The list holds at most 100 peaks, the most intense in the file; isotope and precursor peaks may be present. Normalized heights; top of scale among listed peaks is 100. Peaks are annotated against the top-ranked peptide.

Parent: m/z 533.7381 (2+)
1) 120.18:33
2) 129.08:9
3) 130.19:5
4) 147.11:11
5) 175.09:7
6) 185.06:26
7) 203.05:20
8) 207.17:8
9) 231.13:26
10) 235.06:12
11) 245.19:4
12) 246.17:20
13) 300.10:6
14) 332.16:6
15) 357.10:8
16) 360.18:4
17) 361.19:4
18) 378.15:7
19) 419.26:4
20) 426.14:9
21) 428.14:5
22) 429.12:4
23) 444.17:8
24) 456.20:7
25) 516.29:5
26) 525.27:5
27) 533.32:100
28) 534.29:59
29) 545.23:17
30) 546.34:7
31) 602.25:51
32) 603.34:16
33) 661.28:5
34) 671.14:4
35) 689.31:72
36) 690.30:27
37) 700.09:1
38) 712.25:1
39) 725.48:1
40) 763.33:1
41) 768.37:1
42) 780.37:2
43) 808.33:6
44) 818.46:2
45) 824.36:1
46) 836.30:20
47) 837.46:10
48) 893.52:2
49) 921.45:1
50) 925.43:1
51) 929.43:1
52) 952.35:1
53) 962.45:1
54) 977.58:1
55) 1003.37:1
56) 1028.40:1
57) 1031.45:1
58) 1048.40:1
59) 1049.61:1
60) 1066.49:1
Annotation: imm F 120.18 | y1-H2O 129.08 | y1 147.11 | a2 203.05 | b2 231.13 | y2 246.17 | b3-H2O 360.18 | y3 361.19 | b3 378.15 | y5 545.23 | y5+i 546.34 | y6 602.25 | y6+i 603.34 | y7 689.31 | y7+i 690.30 | y8-H2O 818.46 | y8 836.30 | y8+i 837.46
Leading candidate: DDFSGPSDVK 99%
Mods: none
Molecular formula: C45H67N11O19
Bonds covered: 7 of 9
Protein: ZP domain-containing protein (XELAEV_18007399mg, A0A974E2A1)
Location: 156-165
Precursor neutral mass: 1065.462 Da
Residues the ladder does not order: P6-S7

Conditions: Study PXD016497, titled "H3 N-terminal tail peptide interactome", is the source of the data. The sample was taken from Xenopus laevis. Digestion: trypsin. Note that the data were acquired on Orbitrap Fusion with HCD fragmentation. Fragment masses are of low resolution, good to about 0.5 m/z.